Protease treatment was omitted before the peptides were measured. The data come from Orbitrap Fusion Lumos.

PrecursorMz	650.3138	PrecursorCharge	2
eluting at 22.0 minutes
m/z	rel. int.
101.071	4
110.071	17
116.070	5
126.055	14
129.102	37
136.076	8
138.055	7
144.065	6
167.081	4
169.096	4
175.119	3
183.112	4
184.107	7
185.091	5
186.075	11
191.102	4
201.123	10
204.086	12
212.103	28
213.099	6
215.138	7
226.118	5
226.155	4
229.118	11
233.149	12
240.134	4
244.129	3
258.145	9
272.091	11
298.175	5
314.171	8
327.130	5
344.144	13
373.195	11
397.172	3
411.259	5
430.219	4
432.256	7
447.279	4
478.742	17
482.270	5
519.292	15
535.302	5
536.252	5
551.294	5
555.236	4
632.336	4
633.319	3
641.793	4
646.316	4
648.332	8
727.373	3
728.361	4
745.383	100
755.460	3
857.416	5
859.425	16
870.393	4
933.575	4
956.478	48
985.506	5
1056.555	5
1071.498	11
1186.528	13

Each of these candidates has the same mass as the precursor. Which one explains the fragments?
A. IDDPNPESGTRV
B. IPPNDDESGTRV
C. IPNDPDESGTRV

Final answer: A, IDDPNPESGTRV. The counts of b and y ions that match are 15 for A, 4 for B and 4 for C.

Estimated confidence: firm, 99%
Interpreted peaks: 184.11 -> PN-CO internal; 201.12 -> a2+; 212.10 -> PN internal; 229.12 -> b2+; 327.13 -> DPN internal; 344.14 -> b3+; 373.20 -> y7++; 430.22 -> y8++; 432.26 -> y4+; 478.74 -> y9++; 519.29 -> y5+; 536.25 -> y10++; 555.24 -> b5+; 641.79 -> prec-NH3++; 648.33 -> y6+; 727.37 -> y7-H2O+; 728.36 -> y7-NH3+; 745.38 -> y7+; 859.43 -> y8+; 956.48 -> y9+; 1071.50 -> y10+; 1186.53 -> y11+